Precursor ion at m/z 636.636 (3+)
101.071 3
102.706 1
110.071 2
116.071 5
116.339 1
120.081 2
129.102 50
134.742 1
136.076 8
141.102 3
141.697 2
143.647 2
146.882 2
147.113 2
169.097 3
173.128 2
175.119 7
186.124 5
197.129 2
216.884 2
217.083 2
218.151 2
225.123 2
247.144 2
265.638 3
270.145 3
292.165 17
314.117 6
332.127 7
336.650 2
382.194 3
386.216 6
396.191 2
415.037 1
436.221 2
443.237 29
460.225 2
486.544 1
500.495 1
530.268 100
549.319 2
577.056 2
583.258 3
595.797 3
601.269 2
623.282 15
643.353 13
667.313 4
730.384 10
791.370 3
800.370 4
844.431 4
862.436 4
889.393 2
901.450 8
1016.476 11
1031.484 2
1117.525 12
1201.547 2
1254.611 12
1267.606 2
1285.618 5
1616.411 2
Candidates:
1. YKPSM[Oxidation]PATN[Deamidated]GNSLSGPNR, 95%
Mods: oxidation on M5 and deamidation on N9 | Monoisotopic mass: 1906.8843 Da | Explained intensity: 67% | Cleavages seen: 12 of 17 | Neutral mass: 1906.886 Da | Residues the ladder does not order: Y1-K2, P3-M5, P6-A7, P16-N17
Marked peaks:
101.071 3 ?
102.706 1 ?
110.071 2 ?
116.071 5 ?
116.339 1 ?
120.081 2 ?
129.102 50 ?
134.742 1 ?
136.076 8 Imm-Y
141.102 3 internal PA-CO
141.697 2 ?
143.647 2 ?
146.882 2 ?
147.113 2 ?
169.097 3 internal PA
173.128 2 ?
175.119 7 y1
186.124 5 ?
197.129 2 ?
216.884 2 ?
217.083 2 internal TN[Deamidated]
218.151 2 ?
225.123 2 ?
247.144 2 ?
265.638 3 y5²⁺
270.145 3 internal PAT
292.165 17 b2
314.117 6 internal PSM[Oxidation]-H2O
332.127 7 internal PSM[Oxidation]
336.650 2 ?
382.194 3 ?
386.216 6 y3
396.191 2 b7²⁺
415.037 1 ?
436.221 2 ?
443.237 29 y4
460.225 2 internal KPSM[Oxidation]
486.544 1 ?
500.495 1 ?
530.268 100 y5
549.319 2 ?
577.056 2 ?
583.258 3 ?
595.797 3 ?
601.269 2 internal PSM[Oxidation]PAT
623.282 15 b5
643.353 13 y6
667.313 4 ?
730.384 10 y7
791.370 3 b7
800.370 4 ?
844.431 4 y8
862.436 4 ?
889.393 2 ?
901.450 8 y9
1016.476 11 y10
1031.484 2 ?
1117.525 12 y11
1201.547 2 b12-CH4SO
1254.611 12 ?
1267.606 2 y13-H2O
1285.618 5 y13
1616.411 2 ?

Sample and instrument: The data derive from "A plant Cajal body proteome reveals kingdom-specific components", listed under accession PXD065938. The material is from Nicotiana benthamiana. Recorded for this sample: material: leaf nuclear fractions and isolated Cajal bodies; extract: fluorescence-activated sorted nuclei and particles, crosslink reversed; method: label-free, Orbitrap Exploris 480, top20 HCD; pooled peak list. Cleaved with trypsin. The software merged each recognised isotope cluster into one peak at charge 1.